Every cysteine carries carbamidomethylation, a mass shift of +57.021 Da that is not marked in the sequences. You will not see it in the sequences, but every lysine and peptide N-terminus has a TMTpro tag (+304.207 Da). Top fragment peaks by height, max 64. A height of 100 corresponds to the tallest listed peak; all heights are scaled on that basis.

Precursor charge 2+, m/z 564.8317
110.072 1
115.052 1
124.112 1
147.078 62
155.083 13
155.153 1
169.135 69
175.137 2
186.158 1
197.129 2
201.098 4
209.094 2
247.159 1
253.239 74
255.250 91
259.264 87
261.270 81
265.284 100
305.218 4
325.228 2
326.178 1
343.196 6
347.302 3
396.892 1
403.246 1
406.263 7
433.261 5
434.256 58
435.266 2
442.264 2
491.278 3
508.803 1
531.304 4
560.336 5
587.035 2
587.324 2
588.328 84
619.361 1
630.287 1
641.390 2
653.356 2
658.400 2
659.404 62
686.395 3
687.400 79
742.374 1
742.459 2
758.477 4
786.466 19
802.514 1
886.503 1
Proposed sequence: EPGVVPVQ
Conf.: 0.98
Error: -2.0 ppm | Matched intensity: 40% | Bonds covered: 6 of 7 | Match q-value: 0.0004 | Measured neutral mass: 1127.649 Da
Peak assignments: y1 +Q at 147.078 | y3 +PV at 343.196 | y4 +V at 442.264 | b1 +E at 434.256 | b2 +P at 531.304 | b3 +G at 588.328 | b4 +V at 687.400 | b5 +V at 786.466 | a1 at 406.263 | a3 at 560.336 | a4 at 659.404

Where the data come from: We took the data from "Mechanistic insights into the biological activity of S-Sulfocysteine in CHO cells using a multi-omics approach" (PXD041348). This one is from Cricetulus griseus. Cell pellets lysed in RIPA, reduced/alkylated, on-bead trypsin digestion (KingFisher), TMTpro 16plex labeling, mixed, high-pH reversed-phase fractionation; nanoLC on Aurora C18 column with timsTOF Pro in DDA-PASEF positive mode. The sample: run type: fraction series; strain: CHO-K1 GS; material: cells; extract: tryptic peptides, high pH reversed-phase fraction; fraction: fraction 1. The digesting enzyme was trypsin. The spectra were recorded on timsTOF Pro.